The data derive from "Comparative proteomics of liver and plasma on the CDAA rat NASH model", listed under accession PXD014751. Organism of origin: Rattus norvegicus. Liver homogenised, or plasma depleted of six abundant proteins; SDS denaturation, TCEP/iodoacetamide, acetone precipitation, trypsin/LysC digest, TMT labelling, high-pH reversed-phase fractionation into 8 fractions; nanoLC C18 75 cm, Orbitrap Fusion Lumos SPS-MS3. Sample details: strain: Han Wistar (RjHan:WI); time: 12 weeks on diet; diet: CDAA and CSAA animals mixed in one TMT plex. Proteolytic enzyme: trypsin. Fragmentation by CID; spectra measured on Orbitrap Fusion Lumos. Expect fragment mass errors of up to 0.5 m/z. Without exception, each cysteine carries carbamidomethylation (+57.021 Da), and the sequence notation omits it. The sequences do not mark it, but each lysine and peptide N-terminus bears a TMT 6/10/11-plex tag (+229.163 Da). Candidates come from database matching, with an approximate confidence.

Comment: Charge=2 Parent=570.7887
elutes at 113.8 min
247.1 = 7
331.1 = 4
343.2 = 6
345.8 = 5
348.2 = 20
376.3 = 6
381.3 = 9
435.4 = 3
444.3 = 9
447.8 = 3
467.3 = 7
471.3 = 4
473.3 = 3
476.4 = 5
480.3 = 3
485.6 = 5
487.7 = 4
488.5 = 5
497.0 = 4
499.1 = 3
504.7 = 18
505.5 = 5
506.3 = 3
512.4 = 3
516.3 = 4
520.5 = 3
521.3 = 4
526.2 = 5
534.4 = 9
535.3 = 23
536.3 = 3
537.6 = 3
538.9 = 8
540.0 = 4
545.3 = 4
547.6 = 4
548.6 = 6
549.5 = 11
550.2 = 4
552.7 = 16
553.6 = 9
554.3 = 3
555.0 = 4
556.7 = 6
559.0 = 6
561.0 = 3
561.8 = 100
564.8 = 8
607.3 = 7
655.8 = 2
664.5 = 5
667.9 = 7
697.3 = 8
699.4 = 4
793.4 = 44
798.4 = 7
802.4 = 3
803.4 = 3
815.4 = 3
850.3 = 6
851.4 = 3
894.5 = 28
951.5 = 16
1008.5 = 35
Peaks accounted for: {"247.1": "y3", "331.1": "y4-NH3", "343.2": "b1", "348.2": "y4", "444.3": "b2", "534.4": "y6", "561.8": "p-H2O++", "607.3": "b3", "664.5": "b4", "697.3": "y7", "793.4": "b5", "798.4": "y8", "894.5": "b6", "951.5": "b7", "1008.5": "b8"}
Proposed peptide: ITYGETGGN
Reliability: almost certain, 99%
Calculated monoisotopic mass: 1139.5662 Da
Error: -2.9 ppm
Share of listed intensity explained: 53%
Bonds covered: 8 of 8
Protein: Fibronectin (Fn1, P04937)
Residues: 1570-1578
Measured neutral mass: 1139.563 Da
Specificity: one end was not made by the enzyme
Order not fixed by the main ion series: none